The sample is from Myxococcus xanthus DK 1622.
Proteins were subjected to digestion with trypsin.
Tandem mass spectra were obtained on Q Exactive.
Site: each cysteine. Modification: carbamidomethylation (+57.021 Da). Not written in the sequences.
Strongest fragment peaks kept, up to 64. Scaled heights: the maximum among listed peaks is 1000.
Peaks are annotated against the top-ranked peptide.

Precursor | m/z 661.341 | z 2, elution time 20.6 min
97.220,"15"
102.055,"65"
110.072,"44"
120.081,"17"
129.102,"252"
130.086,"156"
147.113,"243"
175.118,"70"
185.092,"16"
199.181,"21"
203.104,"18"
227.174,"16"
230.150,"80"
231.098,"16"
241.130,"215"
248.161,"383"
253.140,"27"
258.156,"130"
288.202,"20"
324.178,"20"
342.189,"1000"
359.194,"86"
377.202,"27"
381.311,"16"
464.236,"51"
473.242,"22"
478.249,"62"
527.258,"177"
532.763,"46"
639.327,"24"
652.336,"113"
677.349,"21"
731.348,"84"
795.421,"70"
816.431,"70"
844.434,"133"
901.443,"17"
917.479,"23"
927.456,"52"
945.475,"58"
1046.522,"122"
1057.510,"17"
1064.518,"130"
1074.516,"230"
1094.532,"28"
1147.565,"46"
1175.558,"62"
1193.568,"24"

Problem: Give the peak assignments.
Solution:
* 147.113 = y1 +K
* 248.161 = y2 +T
* 377.202 = y3 +E
* 478.249 = y4 +T
* 795.421 = y7 +FGL
* 1064.518 = y10 +PGD
* 532.763 = y10^2
* 258.156 = b2 +TR
* 527.258 = b5 +PGD
* 731.348 = b7 +FG
* 844.434 = b8 +L
* 945.475 = b9 +T
* 473.242 = b9^2
* 1074.516 = b10 +E
* 1175.558 = b11 +T
* 129.102 = y1-H2O
* 130.086 = y1-NH3
* 230.150 = y2-H2O
* 359.194 = y3-H2O
* 1046.522 = y10-H2O
* 241.130 = b2-NH3
* 927.456 = b9-H2O
* 464.236 = b9-H2O^2
* 1057.510 = b10-NH3
* 816.431 = a8
* 917.479 = a9
* 1147.565 = a11
* 652.336 = precursor-H2O^2
* 203.104 = int. TE-CO
* 231.098 = int. TE
* 102.055 = imm. E
* 120.081 = imm. F

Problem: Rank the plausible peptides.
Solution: TRPGDFGLTETK (very strong)

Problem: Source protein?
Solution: TonB-dependent transporter Oar (oar, P38370), residues 406 to 417 (other genes whose proteins hold it: 1).